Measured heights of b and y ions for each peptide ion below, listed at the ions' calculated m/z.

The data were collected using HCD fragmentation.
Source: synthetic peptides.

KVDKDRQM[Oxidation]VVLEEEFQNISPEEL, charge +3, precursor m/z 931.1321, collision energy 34
- 132.102 : 31 y1
- 228.171 : 4 b2
- 261.145 : 15 y2
- 343.198 : 14 b3
- 487.240 : 100 y4
- 509.261 : 3 b8(2+)
- 558.795 : 5 b9(2+)
- 574.272 : 29 y5
- 586.320 : 4 b5
- 608.329 : 10 b10(2+)
- 664.871 : 11 b11(2+)
- 729.393 : 12 b12(2+)
- 793.914 : 11 b13(2+)
- 801.399 : 3 y7
- 858.435 : 28 b14(2+)
- 870.479 : 5 b7
- 931.969 : 32 b15(2+)
- 995.999 : 9 b16(2+)
- 1053.020 : 8 b17(2+)
- 1109.562 : 6 b18(2+)
- 1116.583 : 4 b9
- 1153.078 : 5 b19(2+)
- 1215.651 : 5 b10

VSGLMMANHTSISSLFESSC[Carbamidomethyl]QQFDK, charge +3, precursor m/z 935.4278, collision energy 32
- 147.113 : 32 y1
- 187.108 : 34 b2
- 244.129 : 27 b3
- 262.140 : 38 y2
- 357.213 : 29 b4
- 409.208 : 54 y3
- 488.254 : 10 b5
- 537.267 : 34 y4
- 565.260 : 12 b11(2+)
- 665.325 : 20 y5
- 825.356 : 34 y6
- 912.388 : 46 y7
- 941.433 : 14 b9
- 999.420 : 100 y8
- 1042.481 : 21 b10
- 1093.495 : 8 y19(2+)
- 1128.463 : 58 y9
- 1242.597 : 9 b12
- 1275.531 : 53 y10
- 1329.629 : 9 b13

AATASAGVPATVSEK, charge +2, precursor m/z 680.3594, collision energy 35
- 143.081 : 12 b2
- 147.113 : 4 y1
- 244.129 : 17 b3
- 276.155 : 3 y2
- 315.166 : 6 b4
- 363.187 : 24 y3
- 402.198 : 3 b5
- 462.256 : 11 y4
- 530.257 : 1 b7
- 563.304 : 12 y5
- 634.341 : 3 y6
- 731.393 : 100 y7
- 830.462 : 7 y8
- 887.483 : 29 y9
- 958.520 : 16 y10
- 1045.552 : 20 y11
- 1116.589 : 5 y12

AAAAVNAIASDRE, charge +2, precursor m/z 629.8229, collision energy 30
- 143.081 : 20 b2
- 148.060 : 36 y1
- 214.119 : 49 b3
- 285.156 : 57 b4
- 304.162 : 7 y2
- 384.224 : 15 b5
- 419.188 : 3 y3
- 498.267 : 5 b6
- 506.221 : 19 y4
- 569.304 : 9 b7
- 577.258 : 57 y5
- 682.388 : 3 b8
- 690.342 : 49 y6
- 761.379 : 34 y7
- 875.422 : 100 y8
- 974.490 : 40 y9
- 1045.527 : 15 y10
- 1116.564 : 9 y11

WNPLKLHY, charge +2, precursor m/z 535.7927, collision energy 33
- 182.081 : 12 y1
- 301.130 : 29 b2
- 319.140 : 46 y2
- 376.726 : 1 b6(2+)
- 385.732 : 32 y6(2+)
- 432.224 : 19 y3
- 442.753 : 7 y7(2+)
- 445.256 : 1 b7(2+)
- 560.319 : 18 y4
- 673.403 : 11 y5
- 752.445 : 6 b6
- 770.456 : 100 y6
- 884.499 : 9 y7
- 889.504 : 1 b7

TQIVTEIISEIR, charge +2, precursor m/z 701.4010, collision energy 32
- 175.119 : 5 y1
- 230.114 : 100 b2
- 288.203 : 9 y2
- 343.198 : 34 b3
- 417.246 : 2 y3
- 442.266 : 5 b4
- 504.278 : 11 y4
- 617.362 : 15 y5
- 672.356 : 1 b6
- 730.446 : 17 y6
- 859.488 : 16 y7
- 960.536 : 63 y8
- 1059.604 : 53 y9
- 1172.688 : 45 y10

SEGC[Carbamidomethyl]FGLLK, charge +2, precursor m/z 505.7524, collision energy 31
- 147.113 : 10 y1
- 217.082 : 35 b2
- 260.197 : 12 y2
- 274.103 : 3 b3
- 369.204 : 2 y6(2+)
- 373.281 : 3 y3
- 430.302 : 14 y4
- 577.371 : 19 y5
- 737.401 : 9 y6
- 794.423 : 100 y7
- 923.466 : 4 y8

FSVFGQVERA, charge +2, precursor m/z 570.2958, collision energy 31
- 235.108 : 21 b2
- 246.156 : 4 y2
- 301.666 : 2 y5(2+)
- 334.176 : 4 b3
- 375.199 : 8 y3
- 403.711 : 4 y7(2+)
- 453.246 : 3 y8(2+)
- 474.267 : 9 y4
- 602.326 : 10 y5
- 659.347 : 70 y6
- 806.416 : 100 y7
- 905.484 : 29 y8
- 992.516 : 19 y9

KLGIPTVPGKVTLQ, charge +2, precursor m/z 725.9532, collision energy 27
- 147.076 : 31 y1
- 242.186 : 6 b2
- 260.160 : 19 y2
- 299.208 : 3 b3
- 361.208 : 6 y3
- 412.292 : 75 b4
- 520.311 : 8 y10(2+)
- 545.853 : 6 b11(2+)
- 596.377 : 33 b12(2+)
- 652.919 : 25 b13(2+)
- 709.461 : 50 b7
- 742.446 : 56 y7
- 841.514 : 6 y8
- 991.630 : 3 b10
- 1039.615 : 100 y10
- 1090.698 : 8 b11
- 1191.746 : 6 b12
- 1209.720 : 6 y12

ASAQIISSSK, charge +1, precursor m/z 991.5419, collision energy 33
- 147.113 : 6 y1
- 159.076 : 10 b2
- 230.114 : 5 b3
- 234.145 : 8 y2
- 321.177 : 17 y3
- 358.172 : 100 b4
- 408.209 : 88 y4
- 471.256 : 89 b5
- 521.293 : 70 y5
- 584.340 : 18 b6
- 634.377 : 28 y6
- 671.372 : 7 b7
- 762.436 : 10 y7
- 833.473 : 10 y8
- 920.505 : 4 y9